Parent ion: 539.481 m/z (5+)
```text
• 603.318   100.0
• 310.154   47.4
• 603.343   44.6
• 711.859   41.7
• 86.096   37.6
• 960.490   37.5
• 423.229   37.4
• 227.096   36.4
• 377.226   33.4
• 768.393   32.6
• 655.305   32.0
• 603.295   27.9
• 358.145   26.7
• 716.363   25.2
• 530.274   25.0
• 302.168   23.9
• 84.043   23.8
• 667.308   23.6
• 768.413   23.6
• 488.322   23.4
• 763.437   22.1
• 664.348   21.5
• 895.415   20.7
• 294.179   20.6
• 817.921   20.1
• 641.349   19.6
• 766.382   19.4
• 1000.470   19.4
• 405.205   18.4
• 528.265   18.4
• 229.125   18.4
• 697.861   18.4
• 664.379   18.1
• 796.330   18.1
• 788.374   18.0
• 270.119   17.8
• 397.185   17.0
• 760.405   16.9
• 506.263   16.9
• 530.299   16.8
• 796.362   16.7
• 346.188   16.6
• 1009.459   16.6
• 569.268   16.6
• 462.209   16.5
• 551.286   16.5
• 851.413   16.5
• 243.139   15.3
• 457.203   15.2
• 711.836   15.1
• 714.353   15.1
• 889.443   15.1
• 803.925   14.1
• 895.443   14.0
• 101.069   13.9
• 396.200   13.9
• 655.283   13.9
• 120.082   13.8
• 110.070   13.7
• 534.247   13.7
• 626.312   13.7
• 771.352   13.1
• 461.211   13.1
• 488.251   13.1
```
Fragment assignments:
y3 +MVK	377.226
y4 +E	506.263
y5 +P	603.318
y8 +TGQ	889.443
y9 +A	960.490
y10++ +V	530.274
b3 +TAH	310.154
b4 +L	423.229
b6 +DE	667.308
b7 +E	796.362
b8 +V	895.415
b9 +N	1009.459
b12++ +KGD	655.305
b13++ +I	711.836
b14++ +L	768.393
b15++ +V	817.921
y4-H2O	488.251
y6-NH3	714.353
internal PEM	358.145
imm. E-H2O	84.043
imm. L/I	86.096
imm. H	110.070
Possible sequences:
1. TAHLDEEVNKGDILVVATGQPEMVK (confidence 99%)
Formula: C116H193N31O40S; Calculated mass: 2692.3742 Da; Intensity explained: 43%; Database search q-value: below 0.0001; Protein: C-1-tetrahydrofolate synthase, cytoplasmic (MTHFD1, P11586); Residues: 199-223; Taxon: Homo sapiens; Measured neutral mass: 2692.369 Da; Residues whose order the peaks leave open: T1-H3, D5-E6, K10-D12, T18-Q20, M23-K25

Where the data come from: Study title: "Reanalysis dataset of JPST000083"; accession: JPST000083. The sample was taken from Homo sapiens. Proteolysis: trypsin. Which instrument? TripleTOF 5600.